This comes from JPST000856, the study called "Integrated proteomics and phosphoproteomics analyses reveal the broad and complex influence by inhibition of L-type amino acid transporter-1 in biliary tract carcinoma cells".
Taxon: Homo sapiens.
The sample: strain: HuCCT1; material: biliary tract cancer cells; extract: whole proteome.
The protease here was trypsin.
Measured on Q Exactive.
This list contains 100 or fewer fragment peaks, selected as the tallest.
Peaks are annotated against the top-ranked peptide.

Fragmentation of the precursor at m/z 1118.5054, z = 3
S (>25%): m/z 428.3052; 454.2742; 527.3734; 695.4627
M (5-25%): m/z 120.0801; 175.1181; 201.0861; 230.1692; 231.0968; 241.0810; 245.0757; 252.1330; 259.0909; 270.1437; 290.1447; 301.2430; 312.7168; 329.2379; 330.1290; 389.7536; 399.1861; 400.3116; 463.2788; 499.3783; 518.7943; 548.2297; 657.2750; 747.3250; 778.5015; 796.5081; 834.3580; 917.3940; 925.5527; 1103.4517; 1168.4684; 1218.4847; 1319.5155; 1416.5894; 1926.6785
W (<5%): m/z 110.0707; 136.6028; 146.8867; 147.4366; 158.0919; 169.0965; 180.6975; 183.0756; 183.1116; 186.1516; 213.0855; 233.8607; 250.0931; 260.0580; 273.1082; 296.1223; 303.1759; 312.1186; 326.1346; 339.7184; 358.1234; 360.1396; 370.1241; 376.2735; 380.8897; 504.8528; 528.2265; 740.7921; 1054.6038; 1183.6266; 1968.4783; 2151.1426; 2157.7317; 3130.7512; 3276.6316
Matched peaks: y1 175.1181; y2 290.1447; y4 548.2297; y6 747.3250; y7 834.3580; y13²⁺ 740.7921; b1 329.2379; b2 428.3052; b3 527.3734; b5 695.4627; b6 796.5081; b7 925.5527; b8 1054.6038; b9 1183.6266; y1-NH3 158.0919; y8-CH4SO 917.3940; y10-CH4SO 1103.4517; y11-CH4SO 1218.4847; y13-CH4SO 1416.5894; b6-H2O 778.5015; a1 301.2430; a2 400.3116; a3 499.3783; internal PA 169.0965; internal EA-H2O 183.0756; internal EA 201.0861; internal TE-H2O 213.0855; internal TE 231.0968; internal EE-H2O 241.0810; internal DE 245.0757; internal PAT-H2O 252.1330; internal EE 259.0909; internal PAT 270.1437; internal EEA-H2O 312.1186; internal EEA 330.1290; internal TEE 360.1396; internal PATE 399.1861; internal PATEE 528.2265; internal PATEEE 657.2750; F immonium 120.0801; intact tag 230.1692
Call: [TMT6plex]-VVVPATEEEAEVDEFPTDGEM[Oxidation]SAQEEDR (99%)
Modifications: a TMT 6/10/11-plex tag on the N-terminus and oxidation on M21; Elemental formula: C137[13C]4H218N33[15N]O58S; Monoisotopic mass: 3352.4979 Da; Bond coverage: 14 of 27; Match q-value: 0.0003; Protein: Pescadillo homolog (PES1, O00541); Protein positions: 286-313; Protein's organism: Homo sapiens; Residues the ladder does not order: P4-A5, A10-F15, P16-M21, A23-Q24